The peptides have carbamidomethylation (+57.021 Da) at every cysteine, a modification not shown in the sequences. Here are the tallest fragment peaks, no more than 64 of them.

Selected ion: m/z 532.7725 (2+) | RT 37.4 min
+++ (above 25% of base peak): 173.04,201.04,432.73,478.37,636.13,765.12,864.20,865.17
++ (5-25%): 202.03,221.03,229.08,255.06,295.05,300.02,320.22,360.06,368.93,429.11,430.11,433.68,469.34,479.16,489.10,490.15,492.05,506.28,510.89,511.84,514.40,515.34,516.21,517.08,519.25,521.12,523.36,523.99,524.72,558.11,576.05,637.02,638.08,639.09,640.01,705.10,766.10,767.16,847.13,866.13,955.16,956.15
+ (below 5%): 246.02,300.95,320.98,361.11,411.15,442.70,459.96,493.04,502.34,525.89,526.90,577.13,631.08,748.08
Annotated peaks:
173.04  a(2)
201.04  b(2)
229.08  y(2)-NH3
246.02  y(2)
300.02  b(3)
360.06  y(3)
361.11  y(3) M+1
411.15  b(4)-H2O
429.11  b(4)
430.11  b(4) M+1
432.73  y(7)^2
489.10  y(4)
490.15  y(4) M+1
558.11  b(5)-H2O
636.13  y(5)
637.02  y(5) M+1
765.12  y(6)
766.10  y(6) M+1
864.20  y(7)
865.17  y(7) M+1
ID: SLVEFENAR, probability 0.50; alternatively SIVEFENAR, probability 0.50
Mass alone cannot separate the I and L versions.
Measured neutral mass: 1063.530 Da

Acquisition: The protease here was trypsin. Fragmentation used: CID. Fragment masses are of low resolution, good to about 0.5 m/z.